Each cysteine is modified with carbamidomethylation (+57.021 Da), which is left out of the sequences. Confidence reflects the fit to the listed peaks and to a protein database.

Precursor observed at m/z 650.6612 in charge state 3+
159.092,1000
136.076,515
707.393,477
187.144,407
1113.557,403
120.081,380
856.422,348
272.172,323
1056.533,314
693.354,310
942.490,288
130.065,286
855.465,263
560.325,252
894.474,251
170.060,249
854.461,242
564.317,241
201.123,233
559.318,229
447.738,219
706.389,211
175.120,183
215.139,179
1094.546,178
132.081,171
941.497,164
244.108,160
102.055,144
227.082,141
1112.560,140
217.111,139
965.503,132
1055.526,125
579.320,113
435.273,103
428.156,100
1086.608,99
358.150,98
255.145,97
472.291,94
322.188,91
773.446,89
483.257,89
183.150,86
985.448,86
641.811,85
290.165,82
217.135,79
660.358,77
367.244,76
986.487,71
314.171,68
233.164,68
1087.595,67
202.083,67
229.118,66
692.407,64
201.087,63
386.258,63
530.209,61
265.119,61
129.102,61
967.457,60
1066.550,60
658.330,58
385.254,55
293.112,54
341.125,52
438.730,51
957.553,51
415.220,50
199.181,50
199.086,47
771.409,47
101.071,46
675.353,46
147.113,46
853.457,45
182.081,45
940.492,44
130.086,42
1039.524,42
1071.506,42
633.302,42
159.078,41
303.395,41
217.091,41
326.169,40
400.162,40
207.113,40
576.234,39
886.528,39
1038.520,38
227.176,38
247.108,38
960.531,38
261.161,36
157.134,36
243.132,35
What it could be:
1) PIRPDLSDAEYEELFR [0.99]
Modified residues: none
Intensity explained: 30%
Backbone bonds with an ion: 11 of 15
Taxon: Mus musculus
Measured neutral mass: 1948.962 Da
Order taken from the database: P1-R3, P4-D5, S7-D8
Ions assigned:
- 136.076: imm Y
- 120.081: imm F
- 856.422: y6
- 693.354: y5
- 894.474: b8
- 564.317: y4
- 447.738: b8^2
- 175.120: y1
- 1094.546: b10
- 102.055: imm E
- 965.503: b9
- 579.320: b5
- 435.273: y3
- 322.188: y2
- 483.257: b9^2
- 183.150: a2
- 985.448: y7
- 290.165: b5^2
- 367.244: b3
- 692.407: b6
- 967.457: y7-H2O
- 1066.550: a10
- 438.730: b8-H2O^2
- 675.353: y5-H2O
- 326.169: int. PDL

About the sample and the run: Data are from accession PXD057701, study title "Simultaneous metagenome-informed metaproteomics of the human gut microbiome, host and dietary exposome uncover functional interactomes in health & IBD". Organisms in this study: Homo sapiens and Mus musculus. The peptides result from digestion with trypsin. The experiment used HCD for fragmentation.